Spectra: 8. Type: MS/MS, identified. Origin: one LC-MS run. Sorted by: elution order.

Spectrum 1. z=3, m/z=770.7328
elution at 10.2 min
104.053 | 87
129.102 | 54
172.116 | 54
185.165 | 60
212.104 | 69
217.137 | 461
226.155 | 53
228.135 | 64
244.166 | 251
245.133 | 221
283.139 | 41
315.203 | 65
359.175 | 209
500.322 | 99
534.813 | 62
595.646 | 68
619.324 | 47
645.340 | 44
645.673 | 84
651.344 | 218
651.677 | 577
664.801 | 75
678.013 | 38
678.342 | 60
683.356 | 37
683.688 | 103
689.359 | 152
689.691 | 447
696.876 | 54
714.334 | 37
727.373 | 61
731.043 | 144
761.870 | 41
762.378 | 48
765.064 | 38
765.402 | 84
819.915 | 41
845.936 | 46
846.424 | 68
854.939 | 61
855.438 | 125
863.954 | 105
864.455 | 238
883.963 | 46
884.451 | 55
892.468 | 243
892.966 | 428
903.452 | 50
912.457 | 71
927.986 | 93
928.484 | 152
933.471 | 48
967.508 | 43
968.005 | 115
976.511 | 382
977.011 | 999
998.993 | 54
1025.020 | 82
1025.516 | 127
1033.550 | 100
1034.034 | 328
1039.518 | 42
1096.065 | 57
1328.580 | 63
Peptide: MINPAGPTHGHEIRPSDGKAPK (confidence 90%)
Chemical formula: C99H160N32O30S
Bonds covered: 9 of 21
Protein's organism: Methanococcus maripaludis
Assignments: 217.137 is a2, 892.966 is y17^2+ isotope, 976.511 is y19^2+, 244.166 is y2, 892.468 is y17^2+, 245.133 is b2, 651.344 is y19^3+, 359.175 is b3, 928.484 is y18^2+ isotope, 689.359 is y20^3+, 1025.516 is b20-H2O^2+ isotope, 855.438 is y16-NH3^2+, 968.005 is y19-NH3^2+, 863.954 is y16^2+, 500.322 is y5, 927.986 is y18^2+, 104.053 is imm M, 765.402 is precursor-NH3^3+ isotope, 1025.020 is b20-H2O^2+, 315.203 is y3, 534.813 is y10^2+, 129.102 is y1-H2O, 226.155 is y2-H2O, 883.963 is y17-NH3^2+, 967.508 is y19-H2O^2+, 283.139 is int(NPA), 765.064 is precursor-NH3^3+

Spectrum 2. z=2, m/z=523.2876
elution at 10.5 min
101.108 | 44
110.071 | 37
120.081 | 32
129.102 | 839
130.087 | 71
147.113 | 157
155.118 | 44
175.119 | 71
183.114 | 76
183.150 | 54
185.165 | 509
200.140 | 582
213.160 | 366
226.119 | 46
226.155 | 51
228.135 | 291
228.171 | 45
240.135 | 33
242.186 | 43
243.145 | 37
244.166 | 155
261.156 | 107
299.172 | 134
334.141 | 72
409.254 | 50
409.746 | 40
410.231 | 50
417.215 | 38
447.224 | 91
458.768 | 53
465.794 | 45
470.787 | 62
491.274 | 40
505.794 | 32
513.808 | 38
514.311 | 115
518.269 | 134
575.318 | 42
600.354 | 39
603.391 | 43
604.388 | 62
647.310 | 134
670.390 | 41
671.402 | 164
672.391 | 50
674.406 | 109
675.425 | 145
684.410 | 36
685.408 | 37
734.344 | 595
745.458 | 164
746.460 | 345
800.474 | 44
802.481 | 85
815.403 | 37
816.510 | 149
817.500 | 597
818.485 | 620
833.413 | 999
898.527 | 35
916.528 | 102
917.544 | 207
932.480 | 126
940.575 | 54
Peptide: IVVSETQNR (confidence 99%)
Chemical formula: C43H76N14O16
Bonds covered: 6 of 8
Protein's organism: Methanococcus maripaludis
Assignments: 833.413 is y7, 734.344 is y6, 185.165 is a2, 213.160 is b2, 518.269 is y4, 647.310 is y5, 932.480 is y8, 175.119 is y1, 815.403 is y7-H2O

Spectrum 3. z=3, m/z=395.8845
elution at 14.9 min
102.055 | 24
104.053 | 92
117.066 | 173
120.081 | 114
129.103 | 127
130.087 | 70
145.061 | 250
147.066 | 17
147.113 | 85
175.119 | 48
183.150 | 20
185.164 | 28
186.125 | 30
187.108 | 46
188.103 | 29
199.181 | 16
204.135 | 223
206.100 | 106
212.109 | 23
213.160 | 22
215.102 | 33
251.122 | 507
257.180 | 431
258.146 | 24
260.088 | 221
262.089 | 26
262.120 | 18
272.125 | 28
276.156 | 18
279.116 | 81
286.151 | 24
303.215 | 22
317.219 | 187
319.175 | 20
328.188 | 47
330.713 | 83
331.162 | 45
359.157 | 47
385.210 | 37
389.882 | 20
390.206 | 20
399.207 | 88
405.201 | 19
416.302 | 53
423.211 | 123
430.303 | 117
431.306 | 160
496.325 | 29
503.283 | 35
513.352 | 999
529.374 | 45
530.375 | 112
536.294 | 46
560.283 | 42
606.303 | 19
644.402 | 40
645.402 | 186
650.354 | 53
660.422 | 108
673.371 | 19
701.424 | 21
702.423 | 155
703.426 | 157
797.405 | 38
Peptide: ERHIFNLEK (confidence 90%)
Chemical formula: C53H84N16O15
Bonds covered: 7 of 8
Protein's organism: Methanococcus maripaludis
Assignments: 129.103 is y1-H2O, 423.211 is b3, 120.081 is imm F, 399.207 is b6^2+, 147.113 is y1, 130.087 is y1-NH3, 650.354 is y5, 536.294 is b4, 797.405 is b6, 503.283 is y4, 102.055 is a1, 286.151 is b2, 258.146 is y2-H2O, 212.109 is b3^2+, 389.882 is precursor-H2O^3+, 390.206 is precursor-NH3^3+, 405.201 is b3-H2O, 276.156 is y2

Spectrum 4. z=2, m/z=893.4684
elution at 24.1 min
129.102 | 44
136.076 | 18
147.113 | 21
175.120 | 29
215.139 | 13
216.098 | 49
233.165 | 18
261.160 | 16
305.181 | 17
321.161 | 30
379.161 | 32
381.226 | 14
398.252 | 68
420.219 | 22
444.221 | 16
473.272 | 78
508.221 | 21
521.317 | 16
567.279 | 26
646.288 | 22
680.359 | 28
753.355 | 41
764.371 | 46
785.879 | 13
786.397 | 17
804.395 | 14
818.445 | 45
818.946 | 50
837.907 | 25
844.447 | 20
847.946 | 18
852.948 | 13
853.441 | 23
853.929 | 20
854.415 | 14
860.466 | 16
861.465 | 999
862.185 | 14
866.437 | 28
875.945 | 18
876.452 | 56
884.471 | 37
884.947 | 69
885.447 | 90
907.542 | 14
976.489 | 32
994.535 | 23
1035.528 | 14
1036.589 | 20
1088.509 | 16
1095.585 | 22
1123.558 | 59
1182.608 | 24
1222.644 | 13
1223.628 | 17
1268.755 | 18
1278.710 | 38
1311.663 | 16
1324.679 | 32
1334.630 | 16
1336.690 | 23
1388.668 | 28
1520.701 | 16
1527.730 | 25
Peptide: LAGRPIAVEELEGM[Oxidation]ER (confidence 90%)
Chemical formula: C75H128N22O26S
Bonds covered: 5 of 15
Protein's organism: Methanococcus maripaludis
Assignments: 861.465 is precursor-CH4SO^2+, 885.447 is precursor-NH3^2+ isotope, 884.947 is precursor-NH3^2+, 398.252 is b4, 764.371 is y13-NH3^2+, 1278.710 is b12, 884.471 is precursor-H2O^2+, 1324.679 is y12-CH4SO, 175.120 is y1, 1388.668 is y12, 508.221 is y4, 1036.589 is b10, 444.221 is y4-CH4SO, 907.542 is b9, 381.226 is b4-NH3

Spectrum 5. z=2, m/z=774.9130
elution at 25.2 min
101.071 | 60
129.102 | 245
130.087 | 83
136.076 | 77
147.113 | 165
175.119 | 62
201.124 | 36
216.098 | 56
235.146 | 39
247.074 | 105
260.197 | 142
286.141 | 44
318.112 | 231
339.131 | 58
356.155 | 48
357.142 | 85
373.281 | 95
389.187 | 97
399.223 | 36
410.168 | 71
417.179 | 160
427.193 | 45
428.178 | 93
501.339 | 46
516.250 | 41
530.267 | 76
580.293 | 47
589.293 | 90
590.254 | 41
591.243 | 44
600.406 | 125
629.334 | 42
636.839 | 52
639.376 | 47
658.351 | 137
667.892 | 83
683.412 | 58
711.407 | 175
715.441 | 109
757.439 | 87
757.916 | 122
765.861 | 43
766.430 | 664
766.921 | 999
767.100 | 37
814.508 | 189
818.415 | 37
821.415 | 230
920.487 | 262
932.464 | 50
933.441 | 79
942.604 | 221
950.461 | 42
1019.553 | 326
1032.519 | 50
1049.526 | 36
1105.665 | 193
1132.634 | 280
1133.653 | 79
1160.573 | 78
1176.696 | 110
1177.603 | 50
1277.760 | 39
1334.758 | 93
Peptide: MDAVIVVYPEEKR (confidence 99%)
Chemical formula: C69H113N17O21S
Bonds covered: 8 of 12
Protein's organism: Methanococcus maripaludis
Assignments: 1019.553 is y8, 1132.634 is y9, 920.487 is y7, 318.112 is b3, 821.415 is y6, 417.179 is b4, 658.351 is y5, 247.074 is b2, 389.187 is a4, 136.076 is imm Y, 530.267 is b5, 175.119 is y1, 286.141 is int(DAV), 629.334 is b6, 399.223 is int(DAVI)
Probably mixed in: QSGTAYKVDVQLLK, 2+, precursor 775.43. Ions: 147.113 is y1, 216.098 is b2, 260.197 is y2, 373.281 is y3, 501.339 is y4, 600.406 is y5, 814.508 is y7, 942.604 is y8, 950.461 is b9, 1049.526 is b10, 1105.665 is y9, 1176.696 is y10

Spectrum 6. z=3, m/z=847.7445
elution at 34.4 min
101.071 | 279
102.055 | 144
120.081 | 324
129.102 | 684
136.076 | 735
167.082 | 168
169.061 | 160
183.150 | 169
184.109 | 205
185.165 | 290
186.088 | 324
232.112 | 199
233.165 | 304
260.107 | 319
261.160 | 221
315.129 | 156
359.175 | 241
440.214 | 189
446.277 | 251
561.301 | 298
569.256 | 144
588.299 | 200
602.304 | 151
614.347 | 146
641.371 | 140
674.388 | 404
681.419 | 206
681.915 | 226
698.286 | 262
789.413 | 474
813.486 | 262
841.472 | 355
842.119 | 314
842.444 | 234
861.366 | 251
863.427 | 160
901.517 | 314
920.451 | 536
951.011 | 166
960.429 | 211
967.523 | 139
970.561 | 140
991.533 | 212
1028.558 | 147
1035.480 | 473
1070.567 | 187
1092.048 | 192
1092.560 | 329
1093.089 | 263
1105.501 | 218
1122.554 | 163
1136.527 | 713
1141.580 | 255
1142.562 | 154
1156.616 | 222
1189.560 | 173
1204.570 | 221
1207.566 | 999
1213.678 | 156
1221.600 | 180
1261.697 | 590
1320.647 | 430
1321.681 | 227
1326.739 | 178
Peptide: QMVTTFGKDNVIATDMDLDTIGR (confidence 90%)
Chemical formula: C107H177N29O38S2
Bonds covered: 11 of 22
Protein's organism: Methanococcus maripaludis
Assignments: 1207.566 is y11, 1136.527 is y10, 920.451 is y8, 789.413 is y7, 1035.480 is y9, 1320.647 is y12, 674.388 is y6, 120.081 is imm F, 260.107 is b2, 561.301 is y5, 101.071 is a1, 1141.580 is y21^2+, 446.277 is y4, 359.175 is b3, 1204.570 is b11-NH3, 1105.501 is b10-NH3, 232.112 is a2, 1092.048 is y20^2+, 1221.600 is b11, 1189.560 is y11-H2O, 602.304 is b11-H2O^2+

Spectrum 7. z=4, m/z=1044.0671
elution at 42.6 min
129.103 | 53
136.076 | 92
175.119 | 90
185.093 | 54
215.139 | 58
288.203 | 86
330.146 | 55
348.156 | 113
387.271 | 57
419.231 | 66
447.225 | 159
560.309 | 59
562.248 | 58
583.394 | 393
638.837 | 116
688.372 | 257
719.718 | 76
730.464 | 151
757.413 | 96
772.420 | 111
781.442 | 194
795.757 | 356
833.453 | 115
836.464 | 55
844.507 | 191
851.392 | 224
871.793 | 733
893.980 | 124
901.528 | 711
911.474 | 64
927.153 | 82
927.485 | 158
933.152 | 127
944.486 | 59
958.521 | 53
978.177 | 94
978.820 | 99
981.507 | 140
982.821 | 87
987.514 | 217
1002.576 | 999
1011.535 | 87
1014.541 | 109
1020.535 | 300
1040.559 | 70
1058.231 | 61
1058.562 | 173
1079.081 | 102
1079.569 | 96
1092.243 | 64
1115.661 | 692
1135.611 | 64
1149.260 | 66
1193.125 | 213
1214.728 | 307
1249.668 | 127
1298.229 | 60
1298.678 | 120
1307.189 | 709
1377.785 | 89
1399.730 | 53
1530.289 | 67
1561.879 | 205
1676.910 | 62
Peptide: RYESSIDGLVRVPAKDQLELNIDPSYVITGNFPVVIR (confidence 99%)
Chemical formula: C188H302N50O57
Bonds covered: 22 of 36
Protein's organism: Methanococcus maripaludis
Assignments: 1002.576 is y9, 901.528 is y8, 1115.661 is y10, 583.394 is y5, 1214.728 is y11, 688.372 is b12^2+, 851.392 is b7, 1561.879 is y14, 781.442 is y14^2+, 844.507 is y7, 447.225 is int(PSYV), 730.464 is y6, 893.980 is b16^2+, 638.837 is b11^2+, 348.156 is int(PSY), 772.420 is b14^2+, 1014.541 is b18^2+, 1079.081 is b19^2+, 757.413 is b20^3+, 136.076 is imm Y, 175.119 is y1, 1377.785 is y12, 288.203 is y2, 719.718 is b19^3+, 1135.611 is b20^2+, 1676.910 is y15, 560.309 is int(PSYVI), 215.139 is int(IT), 387.271 is y3, 836.464 is b15^2+, 330.146 is int(PSY-H2O), 185.093 is int(PS)

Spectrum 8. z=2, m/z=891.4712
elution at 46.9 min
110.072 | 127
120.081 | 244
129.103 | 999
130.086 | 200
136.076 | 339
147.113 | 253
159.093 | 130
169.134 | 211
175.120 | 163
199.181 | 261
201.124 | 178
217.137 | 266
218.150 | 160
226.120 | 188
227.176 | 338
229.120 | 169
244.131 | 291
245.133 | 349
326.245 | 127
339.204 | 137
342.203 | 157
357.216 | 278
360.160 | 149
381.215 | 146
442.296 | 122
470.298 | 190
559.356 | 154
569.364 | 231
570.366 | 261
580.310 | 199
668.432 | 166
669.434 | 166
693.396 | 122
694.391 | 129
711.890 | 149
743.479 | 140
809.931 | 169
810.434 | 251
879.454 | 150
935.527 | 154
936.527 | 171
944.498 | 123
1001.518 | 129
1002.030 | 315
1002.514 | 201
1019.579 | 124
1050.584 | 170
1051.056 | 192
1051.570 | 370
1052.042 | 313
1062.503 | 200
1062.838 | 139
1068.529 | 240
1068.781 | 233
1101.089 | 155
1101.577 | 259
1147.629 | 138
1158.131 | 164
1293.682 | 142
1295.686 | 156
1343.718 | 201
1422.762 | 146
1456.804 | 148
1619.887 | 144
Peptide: MDIFQQLQKEFNLK (confidence 90%)
Chemical formula: C81H128N20O23S
Bonds covered: 4 of 13
Protein's organism: Methanococcus maripaludis
Assignments: 129.103 is y1-H2O, 357.216 is y3-NH3, 147.113 is y1, 120.081 is imm F, 130.086 is y1-NH3, 711.890 is y11^2+, 360.160 is b3, 1422.762 is y11, 1147.629 is y9, 1019.579 is y8
Probably mixed in: LIVLDNEEIAIGILTR, 2+, precursor 891.53. Ions: 175.120 is y1, 227.176 is b2, 326.245 is b3, 559.356 is y5, 743.479 is y7, 1343.718 is y12

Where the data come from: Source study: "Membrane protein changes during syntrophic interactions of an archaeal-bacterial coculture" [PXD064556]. Organisms in this study: Nitratidesulfovibrio vulgaris str. Hildenborough and Methanococcus maripaludis S2. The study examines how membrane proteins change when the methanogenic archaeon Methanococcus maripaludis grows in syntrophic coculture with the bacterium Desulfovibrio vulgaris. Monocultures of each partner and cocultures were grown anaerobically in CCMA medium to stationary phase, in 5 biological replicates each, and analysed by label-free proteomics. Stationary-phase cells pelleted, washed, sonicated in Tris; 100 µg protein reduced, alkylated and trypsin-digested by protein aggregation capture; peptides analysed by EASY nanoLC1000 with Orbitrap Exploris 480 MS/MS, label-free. Recorded for this sample: treatment: monoculture; material: whole cells; medium: CCMA medium, anaerobic, 37 °C; time: stationary phase. Proteins were digested with trypsin. The mass spectrometer used was Orbitrap Exploris 480, with HCD as the fragmentation method.